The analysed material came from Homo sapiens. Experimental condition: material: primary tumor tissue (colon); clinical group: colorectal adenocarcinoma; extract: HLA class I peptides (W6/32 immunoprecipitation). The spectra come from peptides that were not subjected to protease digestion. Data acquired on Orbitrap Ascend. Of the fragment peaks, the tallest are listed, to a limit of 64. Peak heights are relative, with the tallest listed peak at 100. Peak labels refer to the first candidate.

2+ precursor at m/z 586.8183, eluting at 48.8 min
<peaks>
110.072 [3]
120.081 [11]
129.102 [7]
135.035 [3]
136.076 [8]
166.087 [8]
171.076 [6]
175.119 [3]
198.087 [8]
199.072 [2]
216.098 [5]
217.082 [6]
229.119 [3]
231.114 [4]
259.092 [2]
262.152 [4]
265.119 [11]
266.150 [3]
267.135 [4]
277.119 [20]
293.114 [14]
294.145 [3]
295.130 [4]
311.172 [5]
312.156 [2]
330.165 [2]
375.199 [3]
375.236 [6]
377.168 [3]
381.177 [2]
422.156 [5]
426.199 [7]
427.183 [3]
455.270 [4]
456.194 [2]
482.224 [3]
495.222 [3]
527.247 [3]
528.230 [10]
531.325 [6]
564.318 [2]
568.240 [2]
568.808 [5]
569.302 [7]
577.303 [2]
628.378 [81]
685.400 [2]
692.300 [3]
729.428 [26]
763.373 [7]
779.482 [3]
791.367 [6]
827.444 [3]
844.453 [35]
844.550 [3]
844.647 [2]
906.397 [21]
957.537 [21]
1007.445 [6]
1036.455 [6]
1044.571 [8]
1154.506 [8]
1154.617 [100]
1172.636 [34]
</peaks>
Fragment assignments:
mz,ion
175.119,y1 +R
262.152,y2 +S
375.236,y3 +I
531.325,y5 +GV
628.378,y6 +P
729.428,y7 +T
844.453,y8 +D
957.537,y9 +I
1044.571,y10 +S
216.098,b2 +QS
198.087,b2-H2O
199.072,b2-NH3
311.172,b3-H2O
312.156,b3-NH3
426.199,b4-H2O
427.183,b4-NH3
527.247,b5-H2O
528.230,b5-NH3
1172.636,p
330.165,IDT internal
Candidate sequences:
1. QSIDTPGVISR [0.99]
Elemental formula: C49H85N15O18
Theoretical neutral mass: 1171.6197 Da
Precursor mass error: +2.0 ppm
Share of listed intensity explained: 45%
Taxon: Homo sapiens
Observed mass: 1171.622 Da